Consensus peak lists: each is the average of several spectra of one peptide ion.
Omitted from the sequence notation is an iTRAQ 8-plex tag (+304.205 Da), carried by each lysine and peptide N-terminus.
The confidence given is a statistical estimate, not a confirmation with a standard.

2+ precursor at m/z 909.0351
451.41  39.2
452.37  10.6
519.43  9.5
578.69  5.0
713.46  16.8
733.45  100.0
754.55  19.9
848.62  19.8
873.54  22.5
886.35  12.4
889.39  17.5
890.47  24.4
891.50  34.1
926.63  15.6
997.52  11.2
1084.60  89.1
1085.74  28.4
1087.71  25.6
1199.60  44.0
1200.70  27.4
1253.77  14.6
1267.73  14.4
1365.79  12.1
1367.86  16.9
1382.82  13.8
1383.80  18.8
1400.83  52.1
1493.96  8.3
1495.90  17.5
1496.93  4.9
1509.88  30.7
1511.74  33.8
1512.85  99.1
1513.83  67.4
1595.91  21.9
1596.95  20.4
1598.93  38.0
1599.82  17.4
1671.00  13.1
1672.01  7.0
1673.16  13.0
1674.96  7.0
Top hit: ITVDSATLFNK
Chance of being right: 99%
Modified residues: only the fixed ones
Theoretical neutral mass: 1816.0556 Da
Backbone bonds with an ion: 6 of 10
From protein: 1-deoxy-D-xylulose 5-phosphate reductoisomerase, chloroplastic (DXR, Q9XFS9)
Protein positions: 287-297
Taxon: Arabidopsis thaliana
Order not shown by the fragments: I1-T2, T7-N10
What each peak is: 451.41 (y1), 452.37 (y1 13C), 519.43 (b2), 733.45 (b4), 873.54 (b6-H2O), 891.50 (b6), 926.63 (y5), 997.52 (y6), 1084.60 (y7), 1085.74 (y7 13C), 1087.71 (b8-H2O), 1199.60 (y8), 1200.70 (y8 13C), 1382.82 (y10-NH3)

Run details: Organism(s): Arabidopsis thaliana. Dissociation method: CID. Expect fragment mass errors of up to 0.5 m/z.